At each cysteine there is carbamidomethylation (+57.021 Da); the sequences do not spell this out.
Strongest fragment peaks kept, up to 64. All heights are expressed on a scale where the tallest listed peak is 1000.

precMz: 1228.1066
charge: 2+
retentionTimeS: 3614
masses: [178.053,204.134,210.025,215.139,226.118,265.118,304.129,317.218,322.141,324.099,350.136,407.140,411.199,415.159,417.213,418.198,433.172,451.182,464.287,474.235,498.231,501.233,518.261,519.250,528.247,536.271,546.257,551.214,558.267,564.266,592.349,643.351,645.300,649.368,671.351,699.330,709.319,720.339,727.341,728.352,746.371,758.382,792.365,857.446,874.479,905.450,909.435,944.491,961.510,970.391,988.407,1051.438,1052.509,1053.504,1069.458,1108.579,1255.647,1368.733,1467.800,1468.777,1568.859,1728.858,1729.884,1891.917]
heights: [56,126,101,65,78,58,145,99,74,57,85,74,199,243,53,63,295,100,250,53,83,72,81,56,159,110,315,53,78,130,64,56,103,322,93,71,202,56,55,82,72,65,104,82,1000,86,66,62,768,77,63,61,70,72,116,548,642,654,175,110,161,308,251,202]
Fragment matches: 204.134 -> y_2; 317.218 -> y_3; 464.287 -> y_4; 592.349 -> y_5; 649.368 -> y_6; 874.479 -> y_8; 961.510 -> y_9; 1108.579 -> y_10; 1255.647 -> y_11; 1368.733 -> y_12; 1467.800 -> y_13; 1568.859 -> y_14; 350.136 -> b_3; 451.182 -> b_4; 564.266 -> b_5; 988.407 -> b_8; 857.446 -> y_8-NH3; 944.491 -> y_9-NH3; 433.172 -> b_4-H2O; 546.257 -> b_5-H2O; 709.319 -> b_6-H2O; 970.391 -> b_8-H2O; 1069.458 -> b_9-H2O; 322.141 -> a_3; 536.271 -> a_5; 215.139 -> int TL; 226.118 -> int PQ; 265.118 -> int YT; 324.099 -> int YC; 411.199 -> int PQGQ; 474.235 -> int CTVL; 558.267 -> int PQGQF; 671.351 -> int PQGQFL
Rank 1: EGYTLYCTVLFFSPQGQFLGK (99%)
Formula: C116H167N25O32S | Monoisotopic mass: 2454.1930 Da | Matched intensity: 70% | Bond coverage: 15 of 20 | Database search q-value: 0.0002 | Precursor neutral mass: 2454.199 Da | Residues the ladder does not order: E1-Y3, Y6-C7, P14-Q15, G20-K21

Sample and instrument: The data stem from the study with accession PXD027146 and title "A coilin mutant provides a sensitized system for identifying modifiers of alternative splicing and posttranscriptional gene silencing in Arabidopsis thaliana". The sample was sourced from Arabidopsis thaliana. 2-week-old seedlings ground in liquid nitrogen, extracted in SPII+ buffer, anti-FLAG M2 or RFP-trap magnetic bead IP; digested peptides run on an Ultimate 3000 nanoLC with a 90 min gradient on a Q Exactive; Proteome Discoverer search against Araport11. Experimental condition: strain: Col-0; material: seedlings; time: 2 weeks old. Protease: trypsin. Fragmentation: HCD; instrument: Q Exactive.